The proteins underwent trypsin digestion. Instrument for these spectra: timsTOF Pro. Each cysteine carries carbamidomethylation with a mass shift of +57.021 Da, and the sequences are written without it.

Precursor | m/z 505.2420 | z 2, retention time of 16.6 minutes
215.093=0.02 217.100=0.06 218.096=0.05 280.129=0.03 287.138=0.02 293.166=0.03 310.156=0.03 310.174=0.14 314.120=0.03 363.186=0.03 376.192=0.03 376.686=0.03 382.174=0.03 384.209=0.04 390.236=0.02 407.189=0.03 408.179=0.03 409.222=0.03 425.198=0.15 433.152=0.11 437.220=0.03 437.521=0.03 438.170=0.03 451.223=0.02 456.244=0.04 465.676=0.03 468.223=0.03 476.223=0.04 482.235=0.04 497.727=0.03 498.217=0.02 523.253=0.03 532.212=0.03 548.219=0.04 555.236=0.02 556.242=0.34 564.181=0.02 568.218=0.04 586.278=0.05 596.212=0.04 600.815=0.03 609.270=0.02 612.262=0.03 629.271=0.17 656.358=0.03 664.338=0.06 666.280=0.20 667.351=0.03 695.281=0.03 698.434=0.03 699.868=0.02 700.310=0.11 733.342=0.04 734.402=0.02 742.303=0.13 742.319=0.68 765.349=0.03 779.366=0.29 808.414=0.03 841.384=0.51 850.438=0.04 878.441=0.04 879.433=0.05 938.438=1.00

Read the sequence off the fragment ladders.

Neutral precursor mass: 1008.469 Da, from m/z 505.2420 at charge 2+.

y series | from C-terminus | start H2O + H+ (19.018):
y2 310.174: +291.156 = possibly K + Y (order not shown)
y3 425.198: +115.024 = D
y4 556.242: +131.044 = M
y5 742.319: +186.077 = W
y6 841.384: +99.065 = V
y7 938.438: +97.054 = P
Difference between MH+ and the last y ion: 71.04 = A

Partial sequence: APVWMD[291.156].

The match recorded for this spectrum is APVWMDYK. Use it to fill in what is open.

291.156 Da is YK, whose residues add up to 291.158.
Calculated mass 1008.474 Da; observed 1008.469 Da.

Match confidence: 99%
Fragment matches:
* 310.17 = y2
* 407.19 = y3-H2O
* 408.18 = y3-NH3
* 425.20 = y3
* 433.15 = int(WMD)
* 556.24 = y4
* 596.21 = int(WMDY)
* 629.27 = int(PVWMD)
* 700.31 = b6
* 742.32 = y5
* 841.38 = y6
* 938.44 = y7